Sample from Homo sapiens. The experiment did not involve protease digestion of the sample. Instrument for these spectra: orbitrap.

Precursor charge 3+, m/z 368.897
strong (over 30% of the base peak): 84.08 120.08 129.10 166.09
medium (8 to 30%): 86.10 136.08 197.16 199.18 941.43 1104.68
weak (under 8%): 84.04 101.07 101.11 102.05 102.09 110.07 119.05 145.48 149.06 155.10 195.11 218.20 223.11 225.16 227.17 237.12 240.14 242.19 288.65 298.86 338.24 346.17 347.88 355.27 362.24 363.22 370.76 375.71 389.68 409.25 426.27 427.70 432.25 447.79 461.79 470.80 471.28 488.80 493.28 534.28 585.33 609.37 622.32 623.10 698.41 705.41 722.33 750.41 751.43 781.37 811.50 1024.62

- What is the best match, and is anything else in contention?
  KIIKEKQAF (secure)

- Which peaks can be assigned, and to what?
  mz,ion
84.08,imm K-NH3
120.08,imm F
166.09,y1
86.10,imm L/I
1104.68,precursor
750.41,y6
225.16,b2-NH3
363.22,precursor-NH3+++
84.04,imm E-H2O
237.12,y2
355.27,b3
242.19,b2
461.79,b8-NH3++
622.32,y5
488.80,y8++
493.28,y4
101.07,imm Q
375.71,y6++
102.05,imm E
370.76,b6++
101.11,a1
432.25,y7++
338.24,b3-NH3
426.27,b7-NH3++
362.24,b6-NH3++

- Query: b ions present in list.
  b2, b3 and b6.

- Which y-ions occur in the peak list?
  y1, y2, y4, y5, y6, y7 and y8.

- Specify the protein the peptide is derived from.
  Threonine--tRNA ligase 1, cytoplasmic (TARS1, P26639), residues 208 to 216.